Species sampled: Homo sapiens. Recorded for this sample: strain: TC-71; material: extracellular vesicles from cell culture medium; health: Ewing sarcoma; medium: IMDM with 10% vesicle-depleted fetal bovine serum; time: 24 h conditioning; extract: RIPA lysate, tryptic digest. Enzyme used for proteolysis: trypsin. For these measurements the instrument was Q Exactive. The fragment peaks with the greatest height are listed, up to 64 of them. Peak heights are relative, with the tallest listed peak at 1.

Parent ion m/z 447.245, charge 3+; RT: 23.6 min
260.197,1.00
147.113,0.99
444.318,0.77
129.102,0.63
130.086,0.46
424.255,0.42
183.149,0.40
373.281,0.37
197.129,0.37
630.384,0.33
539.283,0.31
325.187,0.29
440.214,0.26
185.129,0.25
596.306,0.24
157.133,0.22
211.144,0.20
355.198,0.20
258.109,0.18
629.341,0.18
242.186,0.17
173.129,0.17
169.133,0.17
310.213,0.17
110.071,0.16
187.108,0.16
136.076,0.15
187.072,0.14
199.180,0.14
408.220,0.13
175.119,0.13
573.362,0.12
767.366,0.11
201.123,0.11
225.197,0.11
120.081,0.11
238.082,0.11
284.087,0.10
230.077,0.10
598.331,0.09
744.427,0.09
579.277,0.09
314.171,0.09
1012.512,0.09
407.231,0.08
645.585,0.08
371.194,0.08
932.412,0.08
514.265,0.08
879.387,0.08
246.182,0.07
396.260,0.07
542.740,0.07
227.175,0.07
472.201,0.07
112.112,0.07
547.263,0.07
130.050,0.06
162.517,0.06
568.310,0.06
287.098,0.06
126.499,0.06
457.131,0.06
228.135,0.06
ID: VPINDGNGEAILK (confidence 95%)
Modified residues: none
Theoretical neutral mass: 1338.7143 Da
Bonds covered: 11 of 12
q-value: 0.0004
Neutral mass: 1338.713 Da
Ions assigned:
260.197,1.00 y(2)
147.113,0.99 y(1)
444.318,0.77 y(4)
129.102,0.63 y(1)-H2O
130.086,0.46 y(1)-NH3
424.255,0.42 b(4)
183.149,0.40 PI-CO internal
373.281,0.37 y(3)
197.129,0.37 b(2)
630.384,0.33 y(6)
539.283,0.31 b(5)
325.187,0.29 PIN internal
440.214,0.26 PIND internal
185.129,0.25 AI internal
596.306,0.24 b(6)
157.133,0.22 AI-CO internal
211.144,0.20 PI internal
355.198,0.20 ?
258.109,0.18 GEA internal
629.341,0.18 ?
242.186,0.17 y(2)-H2O
173.129,0.17 ?
169.133,0.17 a(2)
310.213,0.17 b(3)
110.071,0.16 ?
187.108,0.16 ?
136.076,0.15 ?
187.072,0.14 GE internal
199.180,0.14 IL-CO internal
408.220,0.13 ?
175.119,0.13 ?
573.362,0.12 y(5)
767.366,0.11 b(8)
201.123,0.11 ?
225.197,0.11 ?
120.081,0.11 ?
238.082,0.11 ?
284.087,0.10 ?
230.077,0.10 ND internal
598.331,0.09 ?
744.427,0.09 y(7)
579.277,0.09 b(6)-NH3
314.171,0.09 EAI internal
1012.512,0.09 y(10)-H2O
407.231,0.08 b(4)-NH3
645.585,0.08 ?
371.194,0.08 GEAI internal
932.412,0.08 ?
514.265,0.08 ?
879.387,0.08 b(9)-NH3
246.182,0.07 ?
396.260,0.07 a(4)
542.740,0.07 ?
227.175,0.07 IL internal
472.201,0.07 ?
112.112,0.07 ?
547.263,0.07 ?
130.050,0.06 ?
162.517,0.06 ?
568.310,0.06 a(6)
287.098,0.06 NDG internal
126.499,0.06 ?
457.131,0.06 ?
228.135,0.06 IN internal